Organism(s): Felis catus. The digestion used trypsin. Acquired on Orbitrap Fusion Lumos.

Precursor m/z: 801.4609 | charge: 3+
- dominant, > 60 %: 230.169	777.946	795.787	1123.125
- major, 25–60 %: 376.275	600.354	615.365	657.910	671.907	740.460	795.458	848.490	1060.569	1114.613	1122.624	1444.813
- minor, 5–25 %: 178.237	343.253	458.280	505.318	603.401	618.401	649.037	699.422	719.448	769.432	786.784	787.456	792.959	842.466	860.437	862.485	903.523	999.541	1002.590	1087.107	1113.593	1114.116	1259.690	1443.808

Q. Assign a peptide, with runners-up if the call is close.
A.
1. [TMT6plex]-IDREEK[TMT6plex]IPDETLEK[TMT6plex] (0.99)

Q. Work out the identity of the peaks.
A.
ion	m/z
y1	376.275
y2	505.318
y3	618.401
y4	719.448
y5	848.490
y7	1060.569
y12^3	649.037
b1	343.253
b2	458.280
b6^2	615.365
b7^2	671.907
b9^2	777.946
b10^2	842.466
b9-17^2	769.432
parent-18^3	795.458
parent-17^3	795.787
tag ion	230.169